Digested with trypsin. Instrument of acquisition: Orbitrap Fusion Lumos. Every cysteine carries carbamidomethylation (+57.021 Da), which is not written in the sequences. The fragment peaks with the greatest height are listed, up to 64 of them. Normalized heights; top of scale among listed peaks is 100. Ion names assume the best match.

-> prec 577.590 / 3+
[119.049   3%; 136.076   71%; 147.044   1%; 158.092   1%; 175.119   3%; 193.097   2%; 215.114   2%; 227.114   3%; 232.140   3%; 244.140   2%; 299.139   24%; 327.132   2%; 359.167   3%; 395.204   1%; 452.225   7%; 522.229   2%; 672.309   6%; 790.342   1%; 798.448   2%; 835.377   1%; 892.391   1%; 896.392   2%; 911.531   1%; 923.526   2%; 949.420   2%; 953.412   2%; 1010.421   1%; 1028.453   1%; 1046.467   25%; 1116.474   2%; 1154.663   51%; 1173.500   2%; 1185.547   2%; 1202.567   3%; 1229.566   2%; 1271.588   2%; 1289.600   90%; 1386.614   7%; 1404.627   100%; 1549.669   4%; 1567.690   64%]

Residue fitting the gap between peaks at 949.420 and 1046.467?
The match is proline (P): gap 97.047, residue mass 97.053.

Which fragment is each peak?
175.119 y1 +R, 232.140 y2 +G, 395.204 y3 +Y, 452.225 y4 +G, 672.309 y6 +GY, 835.377 y7 +Y, 892.391 y8 +G, 949.420 y9 +G, 1046.467 y10 +P, 1202.567 y11 +R, 1289.600 y12 +S, 1404.627 y13 +D, 1567.690 y14 +Y, 327.132 b2 +YY, 896.392 b8, 1116.474 b10 +YG, 158.092 y1-NH3, 215.114 y2-NH3, 1185.547 y11-NH3, 1271.588 y12-H2O, 1386.614 y13-H2O, 1549.669 y14-H2O, 299.139 a2, 244.140 SR internal, 359.167 DSR internal, 522.229 YDSR internal, 136.076 Imm-Y

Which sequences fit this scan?
1. YYDSRPGGYGYGYGR - near certain, 99%

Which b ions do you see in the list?
b2, b8 and b10.